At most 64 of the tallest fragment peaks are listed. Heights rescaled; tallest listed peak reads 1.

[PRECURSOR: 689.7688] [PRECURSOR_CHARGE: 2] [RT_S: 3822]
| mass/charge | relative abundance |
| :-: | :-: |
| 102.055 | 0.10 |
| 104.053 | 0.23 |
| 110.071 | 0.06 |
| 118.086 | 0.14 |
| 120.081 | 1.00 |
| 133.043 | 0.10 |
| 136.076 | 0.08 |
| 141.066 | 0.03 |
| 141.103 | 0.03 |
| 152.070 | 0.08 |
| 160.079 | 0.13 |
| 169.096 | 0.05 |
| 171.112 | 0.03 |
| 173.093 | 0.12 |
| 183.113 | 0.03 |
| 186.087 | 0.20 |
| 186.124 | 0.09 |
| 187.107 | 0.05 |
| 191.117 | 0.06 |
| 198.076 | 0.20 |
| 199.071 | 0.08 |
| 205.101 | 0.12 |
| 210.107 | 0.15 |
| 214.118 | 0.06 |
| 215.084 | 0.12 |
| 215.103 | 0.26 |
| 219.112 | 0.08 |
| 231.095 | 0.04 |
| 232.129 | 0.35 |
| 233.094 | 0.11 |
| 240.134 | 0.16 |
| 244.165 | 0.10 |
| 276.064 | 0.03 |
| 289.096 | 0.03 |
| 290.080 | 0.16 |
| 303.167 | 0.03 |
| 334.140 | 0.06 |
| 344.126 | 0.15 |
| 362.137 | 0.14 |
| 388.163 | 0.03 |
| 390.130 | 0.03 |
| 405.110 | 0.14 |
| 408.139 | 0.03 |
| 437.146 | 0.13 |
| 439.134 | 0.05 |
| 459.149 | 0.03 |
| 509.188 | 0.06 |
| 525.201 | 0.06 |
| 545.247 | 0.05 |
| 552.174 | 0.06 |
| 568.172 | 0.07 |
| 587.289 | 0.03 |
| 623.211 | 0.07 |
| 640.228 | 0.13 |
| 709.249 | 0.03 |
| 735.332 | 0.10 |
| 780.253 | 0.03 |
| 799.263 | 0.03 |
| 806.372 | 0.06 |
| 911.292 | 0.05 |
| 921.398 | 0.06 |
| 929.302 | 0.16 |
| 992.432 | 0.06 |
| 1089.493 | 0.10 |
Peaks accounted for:
ion	m/z
y1	118.086
y2	232.129
y3	303.167
b2	233.094
b3	362.137
b4	525.201
b5	640.228
b7	929.302
y2-H2O	214.118
y2-NH3	215.103
b2-H2O	215.084
b3-H2O	344.126
b7-H2O	911.292
a2	205.101
a3	334.140
internal-AN	186.087
internal-FA-CO	191.117
internal-FA	219.112
internal-TE	231.095
internal-DC(+57.02)	276.064
internal-C(+57.02)E	290.080
internal-EYD-H2O	390.130
internal-DC(+57.02)E	405.110
internal-EYD	408.139
internal-C(+57.02)EF	437.146
internal-TEYD	509.188
internal-DC(+57.02)EF	552.174
internal-EYDC(+57.02)	568.172
imm E	102.055
imm M	104.053
imm F	120.081
imm C(cam)	133.043
imm Y	136.076
Best candidate: MTEYDC(+57.02)EFANV (confidence 99%)
PTMs: carbamidomethylation on C6; Molecular formula: C58H83N13O22S2; Cleavages seen: 8 of 10; Protein match: Dermatopontin (DPT, Q07507); Location: 191-201; Taxon: Homo sapiens; Precursor neutral mass: 1377.523 Da; Order taken from the database: M1-T2, C6-E7

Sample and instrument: This sample is of Homo sapiens origin. Proteins were subjected to digestion with trypsin. For these measurements the instrument was Q Exactive HF and fragmentation was done by HCD.